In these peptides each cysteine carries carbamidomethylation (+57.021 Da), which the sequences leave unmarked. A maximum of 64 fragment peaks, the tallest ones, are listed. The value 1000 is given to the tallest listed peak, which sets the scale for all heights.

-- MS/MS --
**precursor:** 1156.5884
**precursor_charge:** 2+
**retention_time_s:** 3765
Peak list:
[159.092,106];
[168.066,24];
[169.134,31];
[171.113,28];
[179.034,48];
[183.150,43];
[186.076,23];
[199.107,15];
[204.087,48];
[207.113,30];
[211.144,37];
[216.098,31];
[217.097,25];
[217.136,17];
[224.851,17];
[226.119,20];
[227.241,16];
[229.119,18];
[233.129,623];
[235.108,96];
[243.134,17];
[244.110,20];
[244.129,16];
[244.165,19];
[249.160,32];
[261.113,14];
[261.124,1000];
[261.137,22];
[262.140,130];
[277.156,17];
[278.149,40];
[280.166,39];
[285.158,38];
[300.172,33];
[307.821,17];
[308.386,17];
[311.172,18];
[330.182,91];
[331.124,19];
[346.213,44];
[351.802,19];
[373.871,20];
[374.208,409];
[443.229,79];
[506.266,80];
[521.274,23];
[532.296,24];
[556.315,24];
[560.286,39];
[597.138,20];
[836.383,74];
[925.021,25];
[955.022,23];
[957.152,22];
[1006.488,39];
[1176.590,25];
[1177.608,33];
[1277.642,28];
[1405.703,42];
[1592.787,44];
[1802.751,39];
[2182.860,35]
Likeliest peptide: FSIPYIWGATGIGINTDMLDK
Assignment confidence: 90%
Modified residues: none
Molecular formula: C107H162N24O31S
Monoisotopic mass: 2311.1559 Da
Mass error: +2.8 ppm
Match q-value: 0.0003
Neutral mass: 2311.162 Da
Order taken from the database: F1-S2, I3-W7, G8-A9, G13-I14, N15-D17, M18-L19, D20-K21
Fragment annotation: 262.140 -> y2; 159.092 -> immonium W; 235.108 -> b2; 330.182 -> b3-H2O; 506.266 -> y4; 836.383 -> y7; 1405.703 -> y14; 1006.488 -> y9; 560.286 -> y10++; 207.113 -> a2; 1277.642 -> y12; 217.097 -> b2-H2O; 1176.590 -> y11; 244.129 -> y2-H2O

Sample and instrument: Organism of origin: Vibrio anguillarum. Protein digestion was performed with trypsin. MS instrument: Q Exactive | fragmentation: HCD.